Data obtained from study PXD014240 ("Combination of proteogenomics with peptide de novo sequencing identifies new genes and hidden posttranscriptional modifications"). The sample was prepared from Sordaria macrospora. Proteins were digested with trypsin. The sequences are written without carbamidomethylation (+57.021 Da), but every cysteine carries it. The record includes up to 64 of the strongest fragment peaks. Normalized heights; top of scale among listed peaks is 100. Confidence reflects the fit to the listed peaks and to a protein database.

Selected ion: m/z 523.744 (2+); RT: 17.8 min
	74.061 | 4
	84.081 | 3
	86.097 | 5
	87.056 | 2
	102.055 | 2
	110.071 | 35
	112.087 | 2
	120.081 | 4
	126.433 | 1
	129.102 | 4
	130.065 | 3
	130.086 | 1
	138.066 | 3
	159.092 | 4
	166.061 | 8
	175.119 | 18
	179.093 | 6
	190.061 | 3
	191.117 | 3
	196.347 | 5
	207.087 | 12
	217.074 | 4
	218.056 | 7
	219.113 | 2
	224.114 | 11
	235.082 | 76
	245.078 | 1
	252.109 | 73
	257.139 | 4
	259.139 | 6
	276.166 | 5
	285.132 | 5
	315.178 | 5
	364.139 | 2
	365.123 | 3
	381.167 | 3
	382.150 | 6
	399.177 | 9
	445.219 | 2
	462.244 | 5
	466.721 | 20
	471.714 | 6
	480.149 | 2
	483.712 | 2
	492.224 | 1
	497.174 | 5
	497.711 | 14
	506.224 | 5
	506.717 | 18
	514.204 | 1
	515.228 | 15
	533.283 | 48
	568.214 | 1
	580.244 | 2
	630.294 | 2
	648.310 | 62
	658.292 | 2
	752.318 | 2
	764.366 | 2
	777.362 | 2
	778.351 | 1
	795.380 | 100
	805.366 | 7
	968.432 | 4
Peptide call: NHFDAWTR
Certainty: 99%
Calculated monoisotopic mass: 1045.4730 Da
Explained intensity: 78%
Bond coverage: 7 of 7
Taxon: Sordaria macrospora
Measured neutral mass: 1045.473 Da
Order taken from the database: none
Annotation: 175.12 [y1+]; 276.17 [y2+]; 462.24 [y3+]; 533.28 [y4+]; 648.31 [y5+]; 795.38 [y6+]; 466.72 [y7++]; 252.11 [b2+]; 399.18 [b3+]; 514.20 [b4+]; 259.14 [y2-NH3+]; 445.22 [y3-NH3+]; 630.29 [y5-H2O+]; 777.36 [y6-H2O+]; 778.35 [y6-NH3+]; 235.08 [b2-NH3+]; 381.17 [b3-H2O+]; 382.15 [b3-NH3+]; 497.17 [b4-NH3+]; 568.21 [b5-NH3+]; 87.06 [a1+]; 224.11 [a2+]; 515.23 [p-NH3++]; 257.14 [int. HF-CO]; 285.13 [int. HF]; 74.06 [immonium T]; 110.07 [immonium H]; 112.09 [immonium R-NH3]; 120.08 [immonium F]; 159.09 [immonium W]